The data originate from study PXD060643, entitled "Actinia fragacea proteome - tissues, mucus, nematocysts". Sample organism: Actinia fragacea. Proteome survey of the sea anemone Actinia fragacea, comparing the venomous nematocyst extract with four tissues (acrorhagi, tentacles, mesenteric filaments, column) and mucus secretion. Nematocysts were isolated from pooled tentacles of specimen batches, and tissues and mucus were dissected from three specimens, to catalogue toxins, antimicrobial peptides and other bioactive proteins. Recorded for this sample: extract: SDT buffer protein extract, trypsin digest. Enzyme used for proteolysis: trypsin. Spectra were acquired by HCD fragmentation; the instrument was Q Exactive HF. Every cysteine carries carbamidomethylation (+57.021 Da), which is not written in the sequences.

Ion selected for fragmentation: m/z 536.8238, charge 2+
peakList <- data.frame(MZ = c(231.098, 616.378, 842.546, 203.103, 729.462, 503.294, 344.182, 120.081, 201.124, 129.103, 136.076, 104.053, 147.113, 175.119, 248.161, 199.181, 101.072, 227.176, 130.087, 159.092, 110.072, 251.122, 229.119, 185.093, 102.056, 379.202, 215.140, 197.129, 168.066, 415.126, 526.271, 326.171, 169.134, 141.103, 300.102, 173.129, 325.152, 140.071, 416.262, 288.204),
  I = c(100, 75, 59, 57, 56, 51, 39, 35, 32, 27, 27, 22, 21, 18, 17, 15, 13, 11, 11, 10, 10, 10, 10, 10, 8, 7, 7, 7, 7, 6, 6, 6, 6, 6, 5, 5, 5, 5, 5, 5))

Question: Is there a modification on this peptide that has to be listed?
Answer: No reportable modification.

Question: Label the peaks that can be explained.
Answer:
- y1, 175.119
- y2, 288.204
- y3, 416.262
- y4, 503.294
- y5, 616.378
- y6, 729.462
- y7, 842.546
- b2, 231.098
- b3, 344.182
- b3-H2O, 326.171
- a2, 203.103
- int. IS-CO, 173.129
- int. LL-CO, 199.181
- int. IS, 201.124
- int. LL, 227.176
- imm Q, 101.072
- imm E, 102.056

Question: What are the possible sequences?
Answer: TELLISQLR
Confidence: very high, 99%
Other contenders: none

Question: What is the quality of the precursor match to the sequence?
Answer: +3.9 ppm, based on a calculated m/z of 536.8217.

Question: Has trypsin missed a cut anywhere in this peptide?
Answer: No site was missed.

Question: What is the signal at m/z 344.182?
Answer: That's b3 at m/z 344.182, in other words the first 3 residues (TEL), charge 1+.

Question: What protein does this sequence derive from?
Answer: Dynactin subunit 1 (LOC116291280, A0A6P8HNU3, Actinia tenebrosa), residues 603 to 611.